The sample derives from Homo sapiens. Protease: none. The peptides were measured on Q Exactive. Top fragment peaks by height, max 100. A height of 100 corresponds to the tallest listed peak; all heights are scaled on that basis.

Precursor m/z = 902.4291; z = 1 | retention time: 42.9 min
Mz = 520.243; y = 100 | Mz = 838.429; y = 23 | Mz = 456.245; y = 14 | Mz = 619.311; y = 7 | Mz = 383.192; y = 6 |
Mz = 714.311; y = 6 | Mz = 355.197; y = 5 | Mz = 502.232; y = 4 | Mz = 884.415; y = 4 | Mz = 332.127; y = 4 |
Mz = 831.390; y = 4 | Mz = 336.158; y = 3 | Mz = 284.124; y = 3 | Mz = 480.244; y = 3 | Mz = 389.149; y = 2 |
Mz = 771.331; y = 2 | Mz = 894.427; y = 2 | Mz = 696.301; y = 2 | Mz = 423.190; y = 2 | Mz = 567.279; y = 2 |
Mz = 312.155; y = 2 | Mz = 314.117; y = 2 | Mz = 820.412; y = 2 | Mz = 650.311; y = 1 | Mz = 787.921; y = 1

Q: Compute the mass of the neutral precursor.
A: 901.422 Da, i.e. (m/z − 1.00728) × 1.

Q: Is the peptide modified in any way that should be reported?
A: Yes. Mods: oxidation on M7.

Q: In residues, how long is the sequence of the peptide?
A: Peptide length = 9 residues.

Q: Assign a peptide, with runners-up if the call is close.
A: APDVPSM(+15.99)GL [almost certain, 99%]

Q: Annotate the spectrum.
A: 284.124 is b3; 312.155 is internal-PDV; 314.117 is internal-PSM(+15.99)-H2O; 332.127 is internal-PSM(+15.99); 336.158 is y3; 355.197 is a4; 383.192 is b4; 389.149 is internal-PSM(+15.99)G; 423.190 is y4; 456.245 is y5-CH4SO; 480.244 is b5; 502.232 is y5-H2O; 520.243 is y5; 567.279 is b6; 619.311 is y6; 650.311 is b7-CH4SO; 696.301 is b7-H2O; 714.311 is b7; 771.331 is b8; 831.390 is y8; 838.429 is precursor-CH4SO; 884.415 is precursor-H2O

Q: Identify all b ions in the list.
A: b3, b4, b5, b6, b7 and b8.

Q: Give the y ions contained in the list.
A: y3, y4, y5, y6 and y8.

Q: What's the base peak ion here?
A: The peak at m/z 520.243 belongs to y5, i.e. the last 5 residues (PSMGL), charge 1+.